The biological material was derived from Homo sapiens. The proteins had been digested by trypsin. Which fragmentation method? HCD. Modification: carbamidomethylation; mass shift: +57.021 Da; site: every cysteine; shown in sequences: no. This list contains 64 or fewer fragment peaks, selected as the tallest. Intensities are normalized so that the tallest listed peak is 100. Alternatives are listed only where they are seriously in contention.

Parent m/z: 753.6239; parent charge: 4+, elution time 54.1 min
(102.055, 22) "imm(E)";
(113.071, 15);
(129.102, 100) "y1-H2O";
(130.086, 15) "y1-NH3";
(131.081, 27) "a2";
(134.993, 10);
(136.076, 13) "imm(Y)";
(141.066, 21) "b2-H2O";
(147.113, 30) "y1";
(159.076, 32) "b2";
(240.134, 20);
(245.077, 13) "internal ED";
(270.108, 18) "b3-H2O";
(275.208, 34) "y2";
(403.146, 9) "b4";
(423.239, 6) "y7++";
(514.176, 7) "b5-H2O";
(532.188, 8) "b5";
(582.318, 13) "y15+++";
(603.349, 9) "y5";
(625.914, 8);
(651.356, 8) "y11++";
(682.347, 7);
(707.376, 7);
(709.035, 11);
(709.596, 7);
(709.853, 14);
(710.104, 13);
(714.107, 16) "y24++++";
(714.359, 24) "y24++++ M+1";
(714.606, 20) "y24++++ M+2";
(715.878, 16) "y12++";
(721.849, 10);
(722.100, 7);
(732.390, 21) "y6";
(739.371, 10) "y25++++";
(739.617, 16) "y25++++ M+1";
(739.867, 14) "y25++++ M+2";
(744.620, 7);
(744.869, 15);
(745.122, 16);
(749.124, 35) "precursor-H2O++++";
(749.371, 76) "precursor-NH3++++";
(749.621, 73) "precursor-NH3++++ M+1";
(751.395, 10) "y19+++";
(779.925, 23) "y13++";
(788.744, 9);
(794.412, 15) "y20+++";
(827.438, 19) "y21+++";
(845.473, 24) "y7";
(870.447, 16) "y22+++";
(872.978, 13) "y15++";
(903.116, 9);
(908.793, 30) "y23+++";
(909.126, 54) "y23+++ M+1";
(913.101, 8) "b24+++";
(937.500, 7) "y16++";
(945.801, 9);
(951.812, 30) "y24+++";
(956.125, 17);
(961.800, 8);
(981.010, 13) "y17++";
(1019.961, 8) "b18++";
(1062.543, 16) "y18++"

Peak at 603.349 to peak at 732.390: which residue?
The interval measures 129.041 and matches glutamate (E), residue mass 129.043.

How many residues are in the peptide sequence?
Residue count: 26.

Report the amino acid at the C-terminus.
Lysine, symbol K.

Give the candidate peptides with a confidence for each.
#1 GTEDEVEKYSESVKEAQEKLEQAEKK: 0.99